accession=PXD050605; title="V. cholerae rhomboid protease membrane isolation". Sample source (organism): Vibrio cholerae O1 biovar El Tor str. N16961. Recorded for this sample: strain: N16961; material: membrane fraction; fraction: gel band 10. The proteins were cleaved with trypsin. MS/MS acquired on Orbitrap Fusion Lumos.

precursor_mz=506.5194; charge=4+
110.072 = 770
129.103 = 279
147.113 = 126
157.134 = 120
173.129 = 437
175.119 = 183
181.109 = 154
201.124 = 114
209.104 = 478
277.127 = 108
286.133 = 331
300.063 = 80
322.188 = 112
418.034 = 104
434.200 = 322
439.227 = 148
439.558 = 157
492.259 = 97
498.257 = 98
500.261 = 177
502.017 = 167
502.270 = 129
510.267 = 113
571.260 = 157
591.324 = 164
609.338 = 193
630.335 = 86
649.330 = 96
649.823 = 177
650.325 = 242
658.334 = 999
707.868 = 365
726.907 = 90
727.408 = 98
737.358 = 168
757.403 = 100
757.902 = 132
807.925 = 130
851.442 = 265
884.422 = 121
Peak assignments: 175.119 y1, 434.200 y4, 571.260 y5, 286.133 y5^2+, 658.334 y12^2+, 439.227 y12^3+, 707.868 y13^2+, 757.403 y14^2+, 807.925 y15^2+, 851.442 y16^2+, 209.104 b2, 322.188 b3, 510.267 b5, 609.338 b6, 726.907 b14^2+, 277.127 y5-H2O^2+, 649.330 y12-H2O^2+, 649.823 y12-NH3^2+, 492.259 b5-H2O, 591.324 b6-H2O, 181.109 a2, 502.017 parent-H2O^4+, 173.129 IS-CO internal, 201.124 IS internal, 110.072 immonium H, 439.558 y12^3+ M+1, 502.270 parent-H2O^4+ M+1, 650.325 y12-NH3^2+ M+1, 727.408 b14^2+ M+1, 757.902 y14^2+ M+1
Sequence: HAISTVVPARPVSHHSGDR (almost certain, 99%)
Chemical formula: C86H139N31O26
Theoretical neutral mass: 2022.0508 Da
Error: -1.1 ppm
Matched intensity: 84%
From protein: RNA-binding protein Hfq (hfq, Q9KV11)
Location: 57-75
Precursor neutral mass: 2022.048 Da
Residues the ladder does not order: H1-A2, P8-H14, S16-D18